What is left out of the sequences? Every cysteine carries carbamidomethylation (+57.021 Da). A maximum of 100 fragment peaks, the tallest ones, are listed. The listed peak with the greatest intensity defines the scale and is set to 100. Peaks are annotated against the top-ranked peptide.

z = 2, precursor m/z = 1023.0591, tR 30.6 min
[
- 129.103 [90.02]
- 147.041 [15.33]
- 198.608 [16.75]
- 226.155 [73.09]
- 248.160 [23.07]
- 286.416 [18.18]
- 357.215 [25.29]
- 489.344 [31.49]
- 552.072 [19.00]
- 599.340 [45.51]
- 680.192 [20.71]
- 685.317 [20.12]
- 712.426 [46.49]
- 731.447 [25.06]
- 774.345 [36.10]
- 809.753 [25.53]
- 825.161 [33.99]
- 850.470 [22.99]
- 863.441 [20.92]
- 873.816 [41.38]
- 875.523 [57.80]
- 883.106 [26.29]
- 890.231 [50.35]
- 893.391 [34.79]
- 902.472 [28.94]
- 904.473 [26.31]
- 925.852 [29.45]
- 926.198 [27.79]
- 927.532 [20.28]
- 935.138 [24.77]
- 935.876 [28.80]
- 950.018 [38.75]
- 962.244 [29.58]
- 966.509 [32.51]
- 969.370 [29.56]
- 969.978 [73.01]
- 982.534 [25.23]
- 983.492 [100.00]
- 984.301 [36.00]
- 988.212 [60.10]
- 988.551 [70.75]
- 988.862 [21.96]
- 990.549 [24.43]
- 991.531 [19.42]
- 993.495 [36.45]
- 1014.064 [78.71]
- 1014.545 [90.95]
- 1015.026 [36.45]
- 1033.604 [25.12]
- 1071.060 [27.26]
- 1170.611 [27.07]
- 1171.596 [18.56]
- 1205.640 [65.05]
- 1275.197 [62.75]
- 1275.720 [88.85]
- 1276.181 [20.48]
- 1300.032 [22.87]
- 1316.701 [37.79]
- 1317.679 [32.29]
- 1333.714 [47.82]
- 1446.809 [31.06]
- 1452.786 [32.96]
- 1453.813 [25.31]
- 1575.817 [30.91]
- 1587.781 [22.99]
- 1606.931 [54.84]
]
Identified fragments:
248.160,y2 +TK
489.344,y4 +KL
875.523,y8
990.549,y9 +D
1205.640,y11 +SQ
1333.714,y12 +Q
1575.817,y14 +EI
902.472,y16++ +DL
966.509,y17++ +K
357.215,b3 +LKD
599.340,b5 +LE
712.426,b6 +I
927.532,b8 +QS
1170.611,b10 +QD
950.018,b17++
129.103,y1-H2O
1014.064,precursor-H2O++
1014.545,precursor-NH3++
Sequences that fit:
  LKDLEIQSQDGTLDKLTK - firm, 99%
PTMs: none
Formula: C88H153N23O32
Calculated monoisotopic mass: 2044.1052 Da
Error: -0.8 ppm
Observed mass: 2044.104 Da
Order taken from the database: G11-D14, K15-L16

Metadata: enzyme=trypsin. How were the spectra acquired? On LTQ Orbitrap Elite, using HCD.